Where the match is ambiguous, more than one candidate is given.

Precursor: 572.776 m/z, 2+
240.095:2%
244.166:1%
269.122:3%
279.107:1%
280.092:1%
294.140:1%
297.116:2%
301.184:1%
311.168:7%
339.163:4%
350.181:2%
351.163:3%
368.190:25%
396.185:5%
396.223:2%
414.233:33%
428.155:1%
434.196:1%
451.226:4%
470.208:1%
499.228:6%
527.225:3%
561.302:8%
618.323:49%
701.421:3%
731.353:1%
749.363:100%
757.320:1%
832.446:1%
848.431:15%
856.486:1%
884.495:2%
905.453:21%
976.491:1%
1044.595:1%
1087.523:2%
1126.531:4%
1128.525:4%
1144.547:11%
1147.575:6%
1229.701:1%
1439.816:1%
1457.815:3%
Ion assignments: 244.166 (y2 +PK) | 301.184 (y3 +G) | 414.233 (y4 +P[Oxidation]) | 561.302 (y5 +F) | 618.323 (y6 +G) | 749.363 (y7 +M) | 848.431 (y8 +V) | 905.453 (y9 +G) | 976.491 (y10 +A) | 1087.523 (y11 +Q[Ammonia-loss]) | 240.095 (b3 +GQ[Ammonia-loss]A) | 297.116 (b4 +G) | 396.185 (b5 +V) | 527.225 (b6 +M) | 396.223 (y4-18) | 279.107 (b4-18) | 280.092 (b4-17) | 269.122 (a4) | 368.190 (a5) | 499.228 (a6) | 1144.547 (prec) | 339.163 (int Q[Ammonia-loss]AGV)
Putative peptide: GQ[Ammonia-loss]AGVMGFP[Oxidation]GPK
Estimated probability: 0.75
Competing matches: something unlisted (0.25)

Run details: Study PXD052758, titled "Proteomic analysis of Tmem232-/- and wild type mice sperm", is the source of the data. The sample under study is from Mus musculus. Experimental condition: material: sperm from caudal epididymis; time: 8 weeks old; multiplexed genotypes: Tmem232 knockout and wild type. Proteins were cut into peptides with trypsin. Tandem mass spectra were obtained on timsTOF Pro. Processing: isotope clusters collapsed and converted to charge 1; other peaks left as measured.